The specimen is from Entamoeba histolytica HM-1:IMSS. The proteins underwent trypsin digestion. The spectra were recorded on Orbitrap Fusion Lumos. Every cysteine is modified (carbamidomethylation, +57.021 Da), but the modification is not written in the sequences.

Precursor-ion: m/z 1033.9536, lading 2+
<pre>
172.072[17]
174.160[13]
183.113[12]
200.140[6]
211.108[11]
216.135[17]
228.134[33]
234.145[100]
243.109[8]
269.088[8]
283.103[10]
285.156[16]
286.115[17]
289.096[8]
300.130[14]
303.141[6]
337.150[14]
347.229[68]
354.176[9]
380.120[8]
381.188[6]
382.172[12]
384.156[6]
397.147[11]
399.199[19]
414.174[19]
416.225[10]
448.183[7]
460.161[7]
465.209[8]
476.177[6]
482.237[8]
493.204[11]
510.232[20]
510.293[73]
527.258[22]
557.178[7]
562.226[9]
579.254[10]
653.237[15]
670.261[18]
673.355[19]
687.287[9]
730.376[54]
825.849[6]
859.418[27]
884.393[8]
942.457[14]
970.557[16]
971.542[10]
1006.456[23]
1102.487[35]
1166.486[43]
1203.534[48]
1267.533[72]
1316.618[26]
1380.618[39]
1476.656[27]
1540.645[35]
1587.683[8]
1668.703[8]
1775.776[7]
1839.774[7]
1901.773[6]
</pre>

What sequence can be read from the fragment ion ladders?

Neutral precursor mass: 2065.893 Da, from m/z 1033.9536 at charge 2+.

Start at 19.018 (water plus a proton) and follow the y series from the C-terminus:
y2 234.145: +215.127 = a mass that would fit K + S
y3 347.229: +113.084 = L/I
y4 510.293: +163.064 = Y
y5 673.355: +163.062 = Y
y6 730.376: +57.021 = G
y7 859.418: +129.042 = E
y8 1006.456: +147.038 = M(+15.99)
y9 1166.486: +160.030 = C(+57.02)
y10 1267.533: +101.047 = T
y11 1380.618: +113.085 = L/I
y12 1540.645: +160.027 = C(+57.02)
y13 1668.703: +128.058 = Q
y15 1839.774: +171.071 = a mass that would fit G + N
Last y -> MH+ (whole peptide): 227.13 = a mass that would fit A + R, or L/I + N, or Q + V

Beginning at a proton (1.007), read the b ions from the N-terminus:
b2 228.134: +227.127 = a mass that would fit A + R, or L/I + N, or Q + V
b3 285.156: +57.022 = G
b4 399.199: +114.043 = N
b5 527.258: +128.059 = Q
b6 687.287: +160.029 = C(+57.02)

From these steps alone: <gap 227.127>GNQCLTCM[Oxidation]EGYYL<gap 215.127>. L = Leu or Ile.

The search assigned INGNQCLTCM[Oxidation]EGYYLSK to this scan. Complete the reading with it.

227.127: IN, 227.127 by calculation
215.127: SK, 215.127 by calculation
Whole peptide: calculated 2065.891 Da, measured 2065.893.

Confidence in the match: 99%
Peak identities:
172.07  int NG
200.14  a2
211.11  b2-NH3
216.14  y2-H2O
228.13  b2
234.15  y2
243.11  int NQ
285.16  b3
286.12  int NGN
289.10  int QC
300.13  int GNQ
347.23  y3
381.19  b4-H2O
382.17  b4-NH3
384.16  int GYY
399.20  b4
414.17  int NGNQ
460.16  int GNQC
510.23  b5-NH3
510.29  y4
527.26  b5
670.26  b6-NH3
673.36  y5
687.29  b6
730.38  y6
825.85  y13-H2O++
859.42  y7
884.39  b8-NH3
942.46  y8-CH4SO
1006.46  y8
1102.49  y9-CH4SO
1166.49  y9
1203.53  y10-CH4SO
1267.53  y10
1316.62  y11-CH4SO
1380.62  y11
1476.66  y12-CH4SO
1540.65  y12
1668.70  y13
1775.78  y15-CH4SO
1839.77  y15